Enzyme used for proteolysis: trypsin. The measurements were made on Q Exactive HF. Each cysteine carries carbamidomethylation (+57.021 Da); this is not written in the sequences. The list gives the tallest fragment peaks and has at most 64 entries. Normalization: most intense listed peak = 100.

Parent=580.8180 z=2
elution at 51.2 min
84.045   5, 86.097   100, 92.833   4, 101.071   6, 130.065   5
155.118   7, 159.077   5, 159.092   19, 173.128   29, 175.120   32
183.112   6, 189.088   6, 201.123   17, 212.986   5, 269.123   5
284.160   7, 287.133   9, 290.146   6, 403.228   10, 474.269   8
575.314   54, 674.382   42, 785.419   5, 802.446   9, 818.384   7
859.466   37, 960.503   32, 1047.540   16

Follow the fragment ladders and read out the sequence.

A precursor at m/z 580.8180 with charge 2+ means a neutral mass of 1159.621 Da.

In the y series, reading runs from the C-terminus and begins at water plus a proton (19.018):
y1 175.120: +156.102 = R
y2 290.146: +115.026 = D
y3 403.228: +113.082 = L/I
y4 474.269: +71.041 = A
y5 575.314: +101.045 = T
y6 674.382: +99.068 = V
y7 802.446: +128.064 = Q
y8 859.466: +57.020 = G
y9 960.503: +101.037 = T
y10 1047.540: +87.037 = S
MH+ minus the last y ion: 113.09 = L/I

We match the spectrum to LSTGQVTALDR, calculated mass 1159.620 Da. The masses do not tell L from I, so that choice is not read from the ladders.

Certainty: 99%
Identified fragments: [(84.05, "immonium Q-NH3"), (86.10, "immonium L/I"), (101.07, "immonium Q"), (159.08, "internal-TG"), (173.13, "a2"), (175.12, "y1"), (183.11, "b2-H2O"), (189.09, "internal-ST"), (201.12, "b2"), (269.12, "internal-TGQ-H2O"), (284.16, "b3-H2O"), (287.13, "internal-TGQ"), (290.15, "y2"), (403.23, "y3"), (474.27, "y4"), (575.31, "y5"), (674.38, "y6"), (785.42, "y7-NH3"), (802.45, "y7"), (859.47, "y8"), (960.50, "y9"), (1047.54, "y10")]